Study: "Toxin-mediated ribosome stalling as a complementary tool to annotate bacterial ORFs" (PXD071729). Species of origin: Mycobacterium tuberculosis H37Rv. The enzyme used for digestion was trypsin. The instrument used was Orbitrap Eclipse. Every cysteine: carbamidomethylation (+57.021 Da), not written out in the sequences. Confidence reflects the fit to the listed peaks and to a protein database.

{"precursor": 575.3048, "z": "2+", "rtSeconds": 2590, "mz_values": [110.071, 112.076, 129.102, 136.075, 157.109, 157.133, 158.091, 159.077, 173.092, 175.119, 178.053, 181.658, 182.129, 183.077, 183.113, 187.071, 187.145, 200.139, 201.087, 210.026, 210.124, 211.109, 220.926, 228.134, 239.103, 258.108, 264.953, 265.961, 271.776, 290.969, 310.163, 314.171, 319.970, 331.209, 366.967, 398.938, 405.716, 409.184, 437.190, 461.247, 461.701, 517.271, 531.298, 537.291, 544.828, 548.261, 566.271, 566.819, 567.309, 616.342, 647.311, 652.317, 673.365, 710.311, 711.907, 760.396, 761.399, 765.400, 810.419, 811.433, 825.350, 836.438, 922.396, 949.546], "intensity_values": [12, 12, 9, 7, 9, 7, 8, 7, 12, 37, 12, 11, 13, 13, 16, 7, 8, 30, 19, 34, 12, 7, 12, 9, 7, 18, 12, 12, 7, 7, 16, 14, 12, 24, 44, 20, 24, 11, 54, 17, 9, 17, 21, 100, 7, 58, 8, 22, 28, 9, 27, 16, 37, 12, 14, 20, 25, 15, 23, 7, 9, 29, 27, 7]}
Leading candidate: EAIAIDPQHR (confident, 99%)
Mods: none
Theoretical neutral mass: 1148.5938 Da
Bonds covered: 6 of 9
Protein: Mycocerosic acid synthase-like polyketide synthase (pks5, O53901)
Residues: 96-105
Organism: Mycobacterium tuberculosis
Order not fixed by the main ion series: E1-A2, P7-H9
Matched peaks: 175.12 (y1); 537.29 (y4); 652.32 (y5); 765.40 (y6); 836.44 (y7); 201.09 (b2); 314.17 (b3); 157.11 (y1-H2O); 158.09 (y1-NH3); 183.08 (b2-H2O); 173.09 (a2); 110.07 (imm(H))
Further peaks fit a co-eluting peptide: QVIHGVADVGR/2 at m/z 575.82, with 228.13 (b2); 331.21 (y3); 517.27 (y5); 616.34 (y6); 673.37 (y7); 810.42 (y8)